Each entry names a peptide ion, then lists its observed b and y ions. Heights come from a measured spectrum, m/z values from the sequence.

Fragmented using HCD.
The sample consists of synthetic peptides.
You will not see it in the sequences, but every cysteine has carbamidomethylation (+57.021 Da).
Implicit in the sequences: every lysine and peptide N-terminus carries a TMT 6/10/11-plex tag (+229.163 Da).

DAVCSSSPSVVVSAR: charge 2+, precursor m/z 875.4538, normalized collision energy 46
175.12 49 y1
246.16 8 y2
333.19 8 y3
345.20 100 b1
416.23 64 b2
432.26 8 y4
515.30 38 b3
531.32 6 y5
630.39 3 y6
675.33 22 b4
717.43 2 y7
762.37 15 b5
814.48 9 y8
849.40 13 b6
901.51 4 y9
936.43 17 b7
988.54 2 y10
1075.57 4 y11
1120.51 5 b9
1219.58 2 b10
1235.60 4 y12
1405.71 5 y14

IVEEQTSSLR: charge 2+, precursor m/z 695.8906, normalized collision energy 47
175.12 100 y1
288.20 15 y2
343.25 79 b1
375.24 10 y3
442.32 47 b2
462.27 11 y4
563.31 7 y5
571.37 50 b3
691.37 12 y6
700.41 35 b4
820.42 11 y7
828.47 13 b5
929.51 3 b6
949.46 5 y8
1048.53 8 y9
1216.66 4 b9

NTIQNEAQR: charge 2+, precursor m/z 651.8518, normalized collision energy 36
175.12 100 y1
303.18 12 y2
344.21 49 b1
374.21 61 y3
445.26 84 b2
503.26 13 y4
558.34 83 b3
617.30 21 y5
686.40 83 b4
745.36 48 y6
800.45 72 b5
858.44 44 y7
929.49 89 b6
959.49 81 y8
1000.53 65 b7
1128.58 73 b8

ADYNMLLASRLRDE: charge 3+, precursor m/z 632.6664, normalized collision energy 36
263.09 2 y2
301.21 10 b1
344.69 1 y5++
388.21 2 y6++
416.23 42 b2
419.19 3 y3
423.73 4 y7++
480.27 3 y8++
532.27 11 y4
536.81 4 y9++
579.30 27 b3
602.33 6 y10++
659.35 3 y11++
682.86 6 b10++
688.37 2 y5
693.34 100 b4
739.41 3 b11++
740.88 44 y12++
798.40 18 y13++
824.38 67 b5
846.44 3 y7
937.47 20 b6
959.53 3 y8
1050.55 3 b7

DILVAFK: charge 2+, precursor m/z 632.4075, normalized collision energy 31
345.20 65 b1
376.28 37 y1
458.28 64 b2
523.34 46 y2
571.37 87 b3
594.38 100 y3
670.43 71 b4
693.45 72 y4
741.47 36 b5
806.53 61 y5
888.54 18 b6
919.62 35 y6

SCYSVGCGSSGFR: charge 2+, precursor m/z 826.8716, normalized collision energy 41
175.12 100 y1
317.20 39 b1
322.19 6 y2
379.21 11 y3
466.24 13 y4
477.23 47 b2
553.27 8 y5
610.29 13 y6
640.30 35 b3
727.33 69 b4
770.33 8 y7
826.40 31 b5
883.42 21 b6
926.41 10 y9
1013.45 19 y10
1043.45 7 b7
1100.47 5 b8
1176.51 8 y11
1187.50 5 b9
1336.54 11 y12
1478.62 10 b12

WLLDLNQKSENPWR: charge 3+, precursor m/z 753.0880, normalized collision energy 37
175.12 55 y1
361.20 2 y2
416.25 42 b1
458.25 26 y3
529.33 35 b2
572.29 34 y4
637.35 7 y8++
642.42 17 b3
694.37 9 y9++
701.34 3 y5
735.45 20 b8++
750.91 100 y10++
757.44 87 b4
778.96 9 b9++
788.37 16 y6
808.42 15 y11++
843.48 29 b10++
864.97 24 y12++
870.53 12 b5
900.51 59 b11++
921.51 43 y13++
949.03 5 b12++
984.57 10 b6
1042.07 29 b13++
1112.63 3 b7
1145.63 7 y7
1273.69 5 y8
1387.73 5 y9
1500.81 3 y10
1615.84 3 y11

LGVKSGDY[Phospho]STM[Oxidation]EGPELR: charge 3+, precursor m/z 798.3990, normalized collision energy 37
175.12 51 y1
288.20 87 y2
343.25 33 b1
400.28 17 b2
428.80 30 b4++
472.32 16 b5++
499.34 15 b3
500.83 10 b6++
514.30 11 y4
558.34 100 b7++
571.32 62 y5
679.86 11 b8++
700.36 12 y6
723.38 7 b9++
773.90 10 b10++
847.40 3 y7
856.60 2 b4
911.94 4 b12++
940.45 4 b13++
947.93 1 y14++
948.45 2 y8
1025.97 2 y16++
1035.48 1 y9
1053.50 3 b15++
1110.04 3 b16++
1115.68 2 b7
1278.51 2 y10

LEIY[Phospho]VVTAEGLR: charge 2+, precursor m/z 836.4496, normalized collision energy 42
175.12 100 y1
288.20 18 y2
343.25 67 b1
345.22 67 y3
472.30 66 b2
474.27 8 y4
545.30 17 y5
585.38 37 b3
646.35 13 y6
745.42 10 y7
828.41 43 b4
844.49 9 y8
927.48 24 b5
1026.55 14 b6
1087.52 7 y9
1497.78 10 b11

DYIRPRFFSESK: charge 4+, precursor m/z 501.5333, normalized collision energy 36
232.16 12 y2++
344.20 12 b6+++
345.20 53 b1
376.28 47 y1
389.23 24 b4++
463.31 100 y2
471.26 6 b9+++
508.26 29 b2
514.28 18 b10+++
553.65 76 y11+++
592.35 35 y3
613.84 47 y8++
621.34 12 b3
679.38 24 y4

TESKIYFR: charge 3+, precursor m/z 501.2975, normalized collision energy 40
175.12 94 y1
322.19 12 y2
331.22 13 b1
452.78 100 b4++
460.26 20 b2
478.30 3 y5++
485.25 16 y3
509.32 64 b5++
521.82 17 y6++
547.29 10 b3
586.34 14 y7++
590.85 34 b6++
598.33 13 y4
904.55 1 b4
1042.62 2 y6

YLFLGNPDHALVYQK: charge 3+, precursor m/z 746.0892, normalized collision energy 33
376.28 38 y1
393.23 11 b1
504.33 38 y2
506.32 13 b2
544.33 19 y7++
643.84 100 b9++
650.37 13 y9++
653.39 18 b3
667.40 99 y3
679.36 100 b10++
707.39 1 y10++
735.90 58 y11++
766.47 68 y4
785.43 20 b12++
792.44 1 y12++
823.49 12 b5
865.97 1 y13++
866.97 3 b13++
879.55 39 y5
922.52 1 y14++
931.00 1 b14++
937.53 26 b6
950.59 24 y6
1034.59 1 b7
1087.65 4 y7
1149.61 23 b8
1202.67 1 y8
1299.73 1 y9